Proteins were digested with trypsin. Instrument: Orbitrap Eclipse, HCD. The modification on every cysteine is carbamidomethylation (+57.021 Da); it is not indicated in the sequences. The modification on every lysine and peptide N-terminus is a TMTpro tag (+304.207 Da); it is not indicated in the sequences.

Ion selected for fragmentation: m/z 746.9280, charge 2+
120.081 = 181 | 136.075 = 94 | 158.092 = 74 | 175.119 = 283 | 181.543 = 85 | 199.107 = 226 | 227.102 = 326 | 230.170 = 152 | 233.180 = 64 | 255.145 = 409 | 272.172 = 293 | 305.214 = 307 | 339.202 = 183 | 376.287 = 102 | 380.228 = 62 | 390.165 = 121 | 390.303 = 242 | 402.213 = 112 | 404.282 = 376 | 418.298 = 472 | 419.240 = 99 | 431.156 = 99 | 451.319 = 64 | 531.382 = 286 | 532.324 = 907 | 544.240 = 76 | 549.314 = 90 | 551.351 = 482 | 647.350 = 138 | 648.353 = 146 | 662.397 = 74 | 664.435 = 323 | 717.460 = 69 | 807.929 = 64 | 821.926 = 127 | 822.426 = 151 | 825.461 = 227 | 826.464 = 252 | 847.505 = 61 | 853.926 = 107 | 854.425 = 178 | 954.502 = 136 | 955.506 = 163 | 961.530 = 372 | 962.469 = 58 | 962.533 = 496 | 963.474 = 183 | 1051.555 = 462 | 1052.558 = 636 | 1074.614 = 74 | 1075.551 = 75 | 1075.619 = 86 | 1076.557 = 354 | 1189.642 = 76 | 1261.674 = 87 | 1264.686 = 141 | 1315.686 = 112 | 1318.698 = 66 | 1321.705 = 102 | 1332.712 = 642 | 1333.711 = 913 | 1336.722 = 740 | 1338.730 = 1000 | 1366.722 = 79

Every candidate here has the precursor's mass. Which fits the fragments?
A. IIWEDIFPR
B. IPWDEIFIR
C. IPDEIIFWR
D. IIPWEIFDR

Result: A, IIWEDIFPR. The b and y ion matches total 12 for A, 4 for B, 3 for C and 5 for D.

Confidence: 0.99
Identified fragments: imm. F 120.08, y1-NH3 158.09, y1 175.12, y2-NH3 255.15, y2 272.17, cleaved tag 305.21, a1 390.30, y3-NH3 402.21, b1 418.30, y3 419.24, WED internal 431.16, b2 531.38, y4 532.32, IWED internal 544.24, y5 647.35, b3 717.46, b5 961.53, y7 962.47, b6 1074.61, y8 1075.55, b6 M+1 1075.62